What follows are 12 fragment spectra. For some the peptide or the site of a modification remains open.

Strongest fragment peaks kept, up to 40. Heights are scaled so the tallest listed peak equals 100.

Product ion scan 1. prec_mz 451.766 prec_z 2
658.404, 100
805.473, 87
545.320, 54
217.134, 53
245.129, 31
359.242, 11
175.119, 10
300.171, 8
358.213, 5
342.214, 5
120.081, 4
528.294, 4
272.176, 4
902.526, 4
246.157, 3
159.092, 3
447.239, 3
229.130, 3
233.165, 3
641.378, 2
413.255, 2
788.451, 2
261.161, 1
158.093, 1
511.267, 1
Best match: no confident match

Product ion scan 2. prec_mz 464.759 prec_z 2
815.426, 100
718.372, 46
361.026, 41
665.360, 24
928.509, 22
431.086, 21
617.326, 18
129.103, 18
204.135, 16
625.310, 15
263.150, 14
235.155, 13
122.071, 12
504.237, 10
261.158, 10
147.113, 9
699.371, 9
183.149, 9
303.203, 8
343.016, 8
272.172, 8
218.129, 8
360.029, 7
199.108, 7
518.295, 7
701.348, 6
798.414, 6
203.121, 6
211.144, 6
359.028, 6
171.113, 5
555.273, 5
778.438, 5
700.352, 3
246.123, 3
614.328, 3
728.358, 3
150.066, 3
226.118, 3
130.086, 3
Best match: LPTLNENK
Estimated probability: 0.98
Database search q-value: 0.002
Peaks accounted for: {"815.43": "y7", "718.37": "y6", "928.51": "parent", "617.33": "y5", "129.10": "y1-H2O", "504.24": "y4", "261.16": "y2", "147.11": "y1", "183.15": "a2", "199.11": "int(PT)", "701.35": "y6-NH3", "211.14": "b2", "171.11": "int(PT-CO)", "555.27": "int(PTLNE)", "130.09": "y1-NH3"}

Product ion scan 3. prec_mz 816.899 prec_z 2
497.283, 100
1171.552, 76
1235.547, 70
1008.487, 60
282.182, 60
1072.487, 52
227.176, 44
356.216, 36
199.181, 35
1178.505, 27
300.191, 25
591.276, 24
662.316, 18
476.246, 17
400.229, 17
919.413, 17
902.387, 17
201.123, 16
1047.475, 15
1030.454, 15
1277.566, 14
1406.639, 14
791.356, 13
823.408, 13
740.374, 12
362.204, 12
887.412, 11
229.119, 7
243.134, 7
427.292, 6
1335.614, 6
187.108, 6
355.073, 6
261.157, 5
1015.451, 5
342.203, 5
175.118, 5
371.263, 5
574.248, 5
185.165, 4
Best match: no confident match

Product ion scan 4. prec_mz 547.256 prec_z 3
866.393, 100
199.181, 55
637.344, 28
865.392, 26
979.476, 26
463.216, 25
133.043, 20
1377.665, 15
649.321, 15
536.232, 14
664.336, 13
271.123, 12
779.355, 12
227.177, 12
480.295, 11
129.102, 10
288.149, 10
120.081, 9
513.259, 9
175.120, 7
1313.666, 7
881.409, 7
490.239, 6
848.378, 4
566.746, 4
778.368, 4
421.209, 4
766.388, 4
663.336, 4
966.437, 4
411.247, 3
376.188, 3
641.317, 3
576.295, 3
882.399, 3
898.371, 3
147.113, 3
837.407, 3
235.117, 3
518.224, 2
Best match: unassigned

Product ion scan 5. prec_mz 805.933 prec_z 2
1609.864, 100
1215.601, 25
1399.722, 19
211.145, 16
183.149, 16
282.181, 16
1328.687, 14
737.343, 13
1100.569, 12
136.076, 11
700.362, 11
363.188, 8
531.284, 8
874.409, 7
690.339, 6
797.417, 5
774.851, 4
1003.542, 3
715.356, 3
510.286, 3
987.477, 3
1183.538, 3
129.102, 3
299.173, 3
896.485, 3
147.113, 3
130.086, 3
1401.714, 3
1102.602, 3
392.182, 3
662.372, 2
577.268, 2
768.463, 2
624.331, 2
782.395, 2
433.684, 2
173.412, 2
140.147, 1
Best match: no reliable match

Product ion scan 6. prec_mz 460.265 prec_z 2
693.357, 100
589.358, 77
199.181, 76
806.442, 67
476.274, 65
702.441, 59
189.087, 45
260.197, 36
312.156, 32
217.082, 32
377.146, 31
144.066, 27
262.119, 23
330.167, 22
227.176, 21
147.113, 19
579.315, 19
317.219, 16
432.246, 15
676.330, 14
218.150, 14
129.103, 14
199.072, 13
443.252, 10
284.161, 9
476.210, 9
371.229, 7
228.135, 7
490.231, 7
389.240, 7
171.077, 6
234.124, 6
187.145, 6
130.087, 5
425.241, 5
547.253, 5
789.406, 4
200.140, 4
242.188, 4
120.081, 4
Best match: ILNFDVAK
Estimated probability: 0.99
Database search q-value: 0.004
Peaks accounted for: {"693.36": "y6", "199.18": "a2", "806.44": "y7", "377.15": "int(NFD)", "227.18": "b2", "147.11": "y1", "579.32": "y5", "317.22": "y3", "432.25": "y4", "676.33": "y6-NH3", "218.15": "y2", "129.10": "y1-H2O", "490.23": "int(LNFD)", "130.09": "y1-NH3", "200.14": "y2-H2O", "120.08": "imm. F"}

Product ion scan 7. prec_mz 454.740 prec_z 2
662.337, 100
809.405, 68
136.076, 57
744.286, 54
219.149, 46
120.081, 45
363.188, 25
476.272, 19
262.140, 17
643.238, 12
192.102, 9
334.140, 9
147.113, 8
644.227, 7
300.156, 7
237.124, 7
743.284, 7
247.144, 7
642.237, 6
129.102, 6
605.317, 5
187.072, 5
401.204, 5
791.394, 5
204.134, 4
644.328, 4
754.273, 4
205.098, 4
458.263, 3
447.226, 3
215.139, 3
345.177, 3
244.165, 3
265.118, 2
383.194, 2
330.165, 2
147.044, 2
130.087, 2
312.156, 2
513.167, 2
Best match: VFGELTDK
Estimated probability: 0.99
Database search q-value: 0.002
Peaks accounted for: {"662.34": "y6", "809.41": "y7", "219.15": "a2", "120.08": "imm. F", "363.19": "y3", "476.27": "y4", "262.14": "y2", "334.14": "int(FGE)", "147.11": "y1", "300.16": "int(GEL)", "247.14": "b2", "129.10": "y1-H2O", "605.32": "y5", "187.07": "int(GE)", "401.20": "int(GELT)", "791.39": "y7-H2O", "644.33": "y6-H2O", "205.10": "int(FG)", "458.26": "y4-H2O", "447.23": "int(FGEL)", "215.14": "int(LT)", "345.18": "y3-H2O", "330.17": "int(LTD)", "130.09": "y1-NH3", "312.16": "int(LTD-H2O)"}

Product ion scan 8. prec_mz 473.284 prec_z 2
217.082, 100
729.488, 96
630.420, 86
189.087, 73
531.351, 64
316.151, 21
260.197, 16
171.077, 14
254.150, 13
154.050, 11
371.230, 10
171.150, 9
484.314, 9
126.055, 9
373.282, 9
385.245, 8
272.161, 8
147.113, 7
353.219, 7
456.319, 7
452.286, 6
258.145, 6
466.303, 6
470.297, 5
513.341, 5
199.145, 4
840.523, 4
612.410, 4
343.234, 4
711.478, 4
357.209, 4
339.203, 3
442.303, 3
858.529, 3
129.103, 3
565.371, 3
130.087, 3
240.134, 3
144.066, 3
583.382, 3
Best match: SEVVGTLLK
Estimated probability: 0.98
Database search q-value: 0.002
Peaks accounted for: {"217.08": "b2", "729.49": "y7", "630.42": "y6", "189.09": "a2", "531.35": "y5", "316.15": "b3", "260.20": "y2", "254.15": "int(GTL-H2O)", "371.23": "int(VGTL)", "171.15": "int(VV-CO)", "373.28": "y3", "385.25": "int(GTLL)", "272.16": "int(GTL)", "147.11": "y1", "456.32": "y4-H2O", "258.15": "int(VGT)", "513.34": "y5-H2O", "199.15": "int(VV)", "840.52": "y8-H2O", "612.41": "y6-H2O", "711.48": "y7-H2O", "858.53": "y8", "129.10": "y1-H2O", "130.09": "y1-NH3", "240.13": "int(VGT-H2O)"}

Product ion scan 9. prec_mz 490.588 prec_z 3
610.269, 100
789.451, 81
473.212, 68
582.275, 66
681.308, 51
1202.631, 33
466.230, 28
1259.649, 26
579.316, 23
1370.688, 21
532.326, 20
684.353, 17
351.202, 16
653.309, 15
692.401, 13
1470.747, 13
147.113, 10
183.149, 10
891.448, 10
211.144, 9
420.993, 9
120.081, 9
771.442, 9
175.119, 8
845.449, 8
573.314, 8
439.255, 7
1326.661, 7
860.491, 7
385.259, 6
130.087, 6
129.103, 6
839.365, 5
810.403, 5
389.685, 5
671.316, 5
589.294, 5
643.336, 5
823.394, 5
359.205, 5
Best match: not identified

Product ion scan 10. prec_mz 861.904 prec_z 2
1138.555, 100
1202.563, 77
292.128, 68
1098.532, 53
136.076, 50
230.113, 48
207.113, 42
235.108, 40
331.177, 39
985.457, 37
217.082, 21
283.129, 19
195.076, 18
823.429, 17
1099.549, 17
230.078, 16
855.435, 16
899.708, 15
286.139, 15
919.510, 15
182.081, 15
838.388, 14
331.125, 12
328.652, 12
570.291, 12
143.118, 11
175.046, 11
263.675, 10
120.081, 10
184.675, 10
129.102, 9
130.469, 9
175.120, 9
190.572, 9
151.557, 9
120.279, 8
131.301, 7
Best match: KYAQDTMFLLNDTY
Estimated probability: 0.85
Also possible: anything else (0.15)
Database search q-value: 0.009
Peaks accounted for: {"1098.53": "b9", "136.08": "imm. Y", "985.46": "b8", "283.13": "y2", "182.08": "y1", "838.39": "b7", "331.13": "int(NDT)", "120.08": "imm. F"}

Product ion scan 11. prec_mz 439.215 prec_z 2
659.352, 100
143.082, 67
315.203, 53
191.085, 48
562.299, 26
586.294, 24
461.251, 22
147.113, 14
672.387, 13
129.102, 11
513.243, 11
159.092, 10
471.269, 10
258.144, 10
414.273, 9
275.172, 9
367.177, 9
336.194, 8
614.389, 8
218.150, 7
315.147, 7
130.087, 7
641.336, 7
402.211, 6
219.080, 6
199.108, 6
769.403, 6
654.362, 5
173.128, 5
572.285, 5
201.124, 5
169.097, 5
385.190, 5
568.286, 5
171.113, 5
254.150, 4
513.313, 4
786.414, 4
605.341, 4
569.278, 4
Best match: SMPTWQK
Estimated probability: 0.90
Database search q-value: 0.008
Peaks accounted for: {"659.35": "y5", "191.09": "a2", "562.30": "y4", "461.25": "y3", "147.11": "y1", "129.10": "y1-H2O", "513.24": "int(PTWQ)", "159.09": "imm. W", "258.14": "y2-NH3", "275.17": "y2", "367.18": "int(PTW-H2O)", "315.15": "int(WQ)", "130.09": "y1-NH3", "641.34": "y5-H2O", "219.08": "b2", "199.11": "int(PT)", "385.19": "int(PTW)", "171.11": "int(PT-CO)"}

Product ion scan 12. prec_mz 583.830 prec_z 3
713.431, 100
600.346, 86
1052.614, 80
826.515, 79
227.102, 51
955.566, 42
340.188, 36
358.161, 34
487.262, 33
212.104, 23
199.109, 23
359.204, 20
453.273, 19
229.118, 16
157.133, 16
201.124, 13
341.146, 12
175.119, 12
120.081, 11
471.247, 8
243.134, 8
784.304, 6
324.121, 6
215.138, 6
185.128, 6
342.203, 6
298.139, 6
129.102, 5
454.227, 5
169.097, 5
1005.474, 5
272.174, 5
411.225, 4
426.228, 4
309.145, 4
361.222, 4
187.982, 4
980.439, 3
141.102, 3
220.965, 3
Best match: no peptide assigned

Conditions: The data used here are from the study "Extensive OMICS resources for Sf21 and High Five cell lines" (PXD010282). The study's record names Spodoptera frugiperda and Trichoplusia ni. Proteins were subjected to digestion with trypsin. Fragment peaks have been charge-reduced to 1+ wherever their charge could be determined.